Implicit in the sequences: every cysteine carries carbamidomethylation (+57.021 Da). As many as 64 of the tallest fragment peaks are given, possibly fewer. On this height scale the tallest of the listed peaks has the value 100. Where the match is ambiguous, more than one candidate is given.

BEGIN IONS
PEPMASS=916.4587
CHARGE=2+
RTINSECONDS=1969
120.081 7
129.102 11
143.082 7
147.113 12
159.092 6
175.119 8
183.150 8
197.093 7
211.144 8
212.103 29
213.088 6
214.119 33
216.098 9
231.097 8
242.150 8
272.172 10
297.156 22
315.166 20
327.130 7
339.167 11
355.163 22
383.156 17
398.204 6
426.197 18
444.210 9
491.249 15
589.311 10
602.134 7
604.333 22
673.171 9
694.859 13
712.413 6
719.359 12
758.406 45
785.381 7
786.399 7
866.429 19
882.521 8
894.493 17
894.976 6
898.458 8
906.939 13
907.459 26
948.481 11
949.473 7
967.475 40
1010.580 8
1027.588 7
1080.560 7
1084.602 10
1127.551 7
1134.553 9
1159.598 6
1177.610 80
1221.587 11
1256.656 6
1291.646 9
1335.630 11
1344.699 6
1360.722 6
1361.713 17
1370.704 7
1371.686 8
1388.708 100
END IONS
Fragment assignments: 147.113 y1 +K; 491.249 y4 +TNE; 604.333 y5 +L; 719.359 y6 +D; 866.429 y7 +F; 967.475 y8 +T; 1080.560 y9 +I; 1177.610 y10 +P; 589.311 y10++; 1291.646 y11 +N; 1388.708 y12 +P; 694.859 y12++; 214.119 b2 +VN; 315.166 b3 +T; 444.210 b4 +E; 129.102 y1-H2O; 1159.598 y10-H2O; 1370.704 y12-H2O; 1371.686 y12-NH3; 197.093 b2-NH3; 297.156 b3-H2O; 426.197 b4-H2O; 948.481 b9-H2O; 949.473 b9-NH3; 907.459 parent-H2O++; 183.150 internal PI-CO; 211.144 internal PI; 212.103 internal PN; 213.088 internal TE-H2O; 216.098 internal NT; 231.097 internal TE; 120.081 Imm-F
Putative peptide: VNTEPNPITFDLTNEK
Match probability: 99%
Runners-up: none close
Molecular formula: C80H126N20O29; Monoisotopic mass: 1830.9000 Da; Precursor mass error: +1.6 ppm; Explained intensity: 64%; Bond coverage: 12 of 15; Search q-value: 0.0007; Protein match: Rho GDP-dissociation inhibitor (RDI1, Q12434); Protein positions: 75-90; Observed mass: 1830.903 Da

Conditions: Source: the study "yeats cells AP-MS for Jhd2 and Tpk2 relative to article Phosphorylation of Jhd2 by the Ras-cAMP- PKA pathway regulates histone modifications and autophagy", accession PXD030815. The sample comes from Saccharomyces cerevisiae. The sample: material: affinity-purified protein complexes from cell lysate; medium: YPD rich medium; time: grown to OD600 1.0; extract: anti-FLAG or IgG bead affinity purification, on-bead trypsin digest. The proteins were cleaved with trypsin. Spectra were acquired by HCD fragmentation; the instrument was Q Exactive HF.